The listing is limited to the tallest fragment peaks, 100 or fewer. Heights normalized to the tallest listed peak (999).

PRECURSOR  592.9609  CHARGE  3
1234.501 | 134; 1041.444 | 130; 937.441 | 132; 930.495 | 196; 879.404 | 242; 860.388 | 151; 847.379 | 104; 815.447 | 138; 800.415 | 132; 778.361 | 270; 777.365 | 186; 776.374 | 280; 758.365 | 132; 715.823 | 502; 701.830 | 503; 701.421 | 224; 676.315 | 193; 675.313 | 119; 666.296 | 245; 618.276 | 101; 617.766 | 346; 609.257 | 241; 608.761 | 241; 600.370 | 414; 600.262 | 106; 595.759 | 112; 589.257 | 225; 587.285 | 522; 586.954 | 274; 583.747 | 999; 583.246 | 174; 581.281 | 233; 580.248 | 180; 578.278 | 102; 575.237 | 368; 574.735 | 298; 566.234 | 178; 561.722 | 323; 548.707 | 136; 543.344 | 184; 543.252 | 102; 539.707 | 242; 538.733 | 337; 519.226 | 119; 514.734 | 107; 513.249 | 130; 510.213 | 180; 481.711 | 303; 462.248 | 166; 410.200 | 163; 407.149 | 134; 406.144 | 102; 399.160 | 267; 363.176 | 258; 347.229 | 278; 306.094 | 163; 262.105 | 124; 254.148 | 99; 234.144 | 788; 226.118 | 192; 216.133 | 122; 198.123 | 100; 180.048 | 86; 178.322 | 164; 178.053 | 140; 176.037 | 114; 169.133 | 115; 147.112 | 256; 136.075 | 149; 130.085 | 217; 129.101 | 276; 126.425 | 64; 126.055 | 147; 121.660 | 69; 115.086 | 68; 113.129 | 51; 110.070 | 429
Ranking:
1. PQHVM(ox)THDNTGPVISK 55%
2. PQHVMTH(ox)DNTGPVISK 45%
Positional isomers that this scan does not fully resolve.
Labelled peaks (top candidate): 110.070 is immonium H; 129.101 is y(1)-18; 130.085 is y(1)-17; 147.112 is y(1); 198.123 is a(2); 216.133 is y(2)-18; 226.118 is b(2); 234.144 is y(2); 254.148 is internal GPV; 347.229 is y(3); 363.176 is b(3); 462.248 is b(4); 481.711 is b(8)^2+; 538.733 is b(9)^2+; 543.344 is y(5); 580.248 is b(10)-18^2+; 586.954 is parent-18^3+; 587.285 is parent-17^3+; 589.257 is b(10)^2+; 600.370 is y(6); 608.761 is b(11)-18^2+; 609.257 is b(11)-17^2+; 617.766 is b(11)^2+; 666.296 is b(12)^2+; 701.421 is y(7); 715.823 is b(13)^2+; 776.374 is y(14)^2+; 815.447 is y(8); 847.379 is b(7); 930.495 is y(9)

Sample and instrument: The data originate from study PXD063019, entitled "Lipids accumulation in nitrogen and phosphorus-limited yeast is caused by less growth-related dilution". The study's record names Yarrowia lipolytica and Rhodotorula toruloides. The sample: strain: IFO0880; material: cells; method: label-free data-dependent acquisition, Orbitrap Fusion Lumos. Digest: trypsin. Ion dissociation was performed by HCD.